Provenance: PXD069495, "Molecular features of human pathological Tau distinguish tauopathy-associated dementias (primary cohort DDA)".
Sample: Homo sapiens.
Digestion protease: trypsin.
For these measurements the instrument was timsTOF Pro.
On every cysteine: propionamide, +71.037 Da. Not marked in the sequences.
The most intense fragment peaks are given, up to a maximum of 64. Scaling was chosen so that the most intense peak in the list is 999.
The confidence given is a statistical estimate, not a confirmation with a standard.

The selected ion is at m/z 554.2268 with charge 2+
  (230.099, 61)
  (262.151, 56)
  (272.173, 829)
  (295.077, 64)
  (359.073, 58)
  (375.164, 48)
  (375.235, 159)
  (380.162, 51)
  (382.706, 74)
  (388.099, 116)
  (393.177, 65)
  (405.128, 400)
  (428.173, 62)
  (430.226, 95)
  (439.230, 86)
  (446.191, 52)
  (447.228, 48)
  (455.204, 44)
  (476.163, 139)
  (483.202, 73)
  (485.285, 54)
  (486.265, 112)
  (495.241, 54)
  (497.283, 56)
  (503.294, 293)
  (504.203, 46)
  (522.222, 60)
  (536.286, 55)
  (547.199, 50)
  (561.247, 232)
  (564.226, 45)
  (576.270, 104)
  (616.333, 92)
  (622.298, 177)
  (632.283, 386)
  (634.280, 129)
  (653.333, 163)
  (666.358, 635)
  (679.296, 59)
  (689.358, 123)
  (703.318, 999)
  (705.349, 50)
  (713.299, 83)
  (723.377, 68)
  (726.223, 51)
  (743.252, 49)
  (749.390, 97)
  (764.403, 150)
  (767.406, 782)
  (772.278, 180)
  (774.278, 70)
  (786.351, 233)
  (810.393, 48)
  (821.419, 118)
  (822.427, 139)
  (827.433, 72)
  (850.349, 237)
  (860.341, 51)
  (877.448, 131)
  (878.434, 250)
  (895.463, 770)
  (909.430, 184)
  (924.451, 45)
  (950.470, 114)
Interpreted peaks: 272.17 [y2+ +PR] | 561.25 [y4+ +CD] | 632.28 [y5+ +A] | 703.32 [y6+ +A] | 483.20 [y8++ +MM] | 405.13 [b3+ +(fo)-NMM] | 476.16 [b4+ +A] | 547.20 [b5+ +A] | 388.10 [b3-NH3+]
Peptide candidates: {"(fo)-NMMAACDPR": "very likely, 85%"}
Modifications: formylation on the N-terminus
Theoretical neutral mass: 1106.4307 Da
Intensity explained: 31%
Cleavages seen: 5 of 8
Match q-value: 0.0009
Stretches of unproven order: C6-D7, P8-R9